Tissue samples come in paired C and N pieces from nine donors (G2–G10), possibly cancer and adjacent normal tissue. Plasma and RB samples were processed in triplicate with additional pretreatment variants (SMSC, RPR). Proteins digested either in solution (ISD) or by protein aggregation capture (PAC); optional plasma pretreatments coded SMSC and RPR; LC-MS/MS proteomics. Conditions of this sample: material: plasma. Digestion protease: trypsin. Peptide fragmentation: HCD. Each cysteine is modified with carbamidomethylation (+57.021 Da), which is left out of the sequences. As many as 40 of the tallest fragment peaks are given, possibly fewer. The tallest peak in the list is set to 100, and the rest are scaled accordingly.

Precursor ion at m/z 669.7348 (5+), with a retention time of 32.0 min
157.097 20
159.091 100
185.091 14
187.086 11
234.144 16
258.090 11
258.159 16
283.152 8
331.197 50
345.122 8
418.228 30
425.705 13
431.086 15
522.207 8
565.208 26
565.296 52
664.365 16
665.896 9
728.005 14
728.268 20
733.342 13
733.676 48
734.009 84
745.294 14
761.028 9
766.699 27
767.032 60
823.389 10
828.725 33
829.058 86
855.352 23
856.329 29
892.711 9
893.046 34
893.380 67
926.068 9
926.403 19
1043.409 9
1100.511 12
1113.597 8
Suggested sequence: KPDVSHGEMVSGFGPIYNYKDTIVFKCQK (prob. 60%)
Neutral mass: 3343.638 Da
Fragment matches:
mz,ion
425.705,b8++
Probable co-eluting peptide: SPCYGYQWVSEEHEEAHHTAYLVFSPSK (5+, m/z 668.50): b2 185.091, y2 234.144, y3 331.197, b3 345.122, y4 418.228, b5 565.208, y5 565.296, y6 664.365, b6 728.268, b7 856.329